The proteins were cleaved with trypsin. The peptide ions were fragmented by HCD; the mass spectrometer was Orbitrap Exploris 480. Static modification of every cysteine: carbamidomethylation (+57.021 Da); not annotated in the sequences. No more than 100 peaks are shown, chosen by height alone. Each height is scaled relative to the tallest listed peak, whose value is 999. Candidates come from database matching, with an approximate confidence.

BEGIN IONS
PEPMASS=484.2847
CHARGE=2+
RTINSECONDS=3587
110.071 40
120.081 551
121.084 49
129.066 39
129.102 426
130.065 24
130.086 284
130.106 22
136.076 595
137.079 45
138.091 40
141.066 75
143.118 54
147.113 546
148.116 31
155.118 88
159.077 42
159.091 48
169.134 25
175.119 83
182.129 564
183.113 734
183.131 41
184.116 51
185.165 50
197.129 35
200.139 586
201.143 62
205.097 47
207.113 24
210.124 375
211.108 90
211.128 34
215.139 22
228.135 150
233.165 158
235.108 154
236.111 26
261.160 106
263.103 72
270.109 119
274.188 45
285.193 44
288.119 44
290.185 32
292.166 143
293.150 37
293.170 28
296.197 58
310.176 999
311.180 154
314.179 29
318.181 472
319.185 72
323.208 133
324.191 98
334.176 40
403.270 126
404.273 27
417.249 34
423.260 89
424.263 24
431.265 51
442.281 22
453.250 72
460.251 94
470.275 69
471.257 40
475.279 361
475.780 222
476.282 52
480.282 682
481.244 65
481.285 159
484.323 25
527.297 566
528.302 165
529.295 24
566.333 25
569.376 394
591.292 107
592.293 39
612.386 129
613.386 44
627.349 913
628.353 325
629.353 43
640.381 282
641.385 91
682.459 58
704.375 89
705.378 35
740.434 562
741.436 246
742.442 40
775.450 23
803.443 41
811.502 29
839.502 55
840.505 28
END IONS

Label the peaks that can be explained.
- 147.113: y1
- 310.176: y2
- 423.260: y3
- 480.282: y4
- 627.349: y5
- 314.179: y5++
- 740.434: y6
- 839.502: y7
- 228.135: b2
- 129.102: y1-H2O
- 130.086: y1-NH3
- 292.166: y2-H2O
- 293.150: y2-NH3
- 210.124: b2-H2O
- 211.108: b2-NH3
- 323.208: b3-H2O
- 324.191: b3-NH3
- 470.275: b4-H2O
- 471.257: b4-NH3
- 527.297: b5-H2O
- 640.381: b6-H2O
- 803.443: b7-H2O
- 200.139: a2
- 475.279: precursor-H2O++
- 205.097: internal FG
- 233.165: internal IF-CO
- 261.160: internal IF
- 318.181: internal IFG
- 334.176: internal GIY
- 417.249: internal VIFG
- 431.265: internal IFGI
- 481.244: internal FGIY
- 120.081: imm F
- 136.076: imm Y
- 121.084: imm F 13C
- 130.106: y1-H2O 13C
- 137.079: imm Y 13C
- 148.116: y1 13C
- 201.143: a2 13C
- 211.128: b2-H2O 13C
- 293.170: y2-H2O 13C
- 311.180: y2 13C
- 319.185: internal IFG 13C
- 424.263: y3 13C
- 475.780: precursor-H2O++ 13C
- 476.282: precursor-H2O++ 13C2
- 481.285: y4 13C
- 528.302: b5-H2O 13C
- 628.353: y5 13C
- 629.353: y5 13C2
- 641.385: b6-H2O 13C
- 741.436: y6 13C
- 742.442: y6 13C2
- 840.505: y7 13C

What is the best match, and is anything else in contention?
QVIFGIYK
Probability correct: 0.99

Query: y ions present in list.
y1, y2, y3, y4, y5, y6 and y7.

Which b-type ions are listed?
b2.